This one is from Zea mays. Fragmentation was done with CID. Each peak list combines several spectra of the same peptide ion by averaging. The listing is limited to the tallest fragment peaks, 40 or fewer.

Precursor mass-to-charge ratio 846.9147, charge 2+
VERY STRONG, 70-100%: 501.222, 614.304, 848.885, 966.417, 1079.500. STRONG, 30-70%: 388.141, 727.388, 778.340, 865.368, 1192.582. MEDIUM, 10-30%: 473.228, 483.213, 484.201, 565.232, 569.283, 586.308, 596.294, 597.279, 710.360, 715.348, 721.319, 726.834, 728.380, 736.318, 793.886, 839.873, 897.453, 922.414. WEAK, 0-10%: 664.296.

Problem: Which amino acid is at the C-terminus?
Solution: R (arginine).

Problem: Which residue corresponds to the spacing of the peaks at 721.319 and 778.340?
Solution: The step is 57.021; glycine (G) has residue mass 57.021 and matches it.

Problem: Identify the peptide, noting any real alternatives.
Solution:
1. SNADIIITSGGVSMGDR [very strong]

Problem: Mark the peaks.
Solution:
| m/z | ion |
|---|---|
| 565.232 | y5+ |
| 664.296 | y6+ |
| 721.319 | y7+ |
| 778.340 | y8+ |
| 865.368 | y9+ |
| 966.417 | y10+ |
| 1079.500 | y11+ |
| 1192.582 | y12+ |
| 388.141 | b4+ |
| 501.222 | b5+ |
| 614.304 | b6+ |
| 727.388 | b7+ |
| 483.213 | b5-H2O+ |
| 484.201 | b5-NH3+ |
| 596.294 | b6-H2O+ |
| 597.279 | b6-NH3+ |
| 710.360 | b7-NH3+ |
| 897.453 | b9-H2O+ |
| 473.228 | a5+ |
| 586.308 | a6+ |
| 728.380 | b7+ isotope |

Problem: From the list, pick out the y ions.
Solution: y5, y6, y7, y8, y9, y10, y11 and y12.

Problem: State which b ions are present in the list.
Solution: b4, b5, b6 and b7.

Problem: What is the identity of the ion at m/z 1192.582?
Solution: The peak at m/z 1192.582 comes from y12+, that is, the last 12 residues (IITSGGVSMGDR), charge 1+.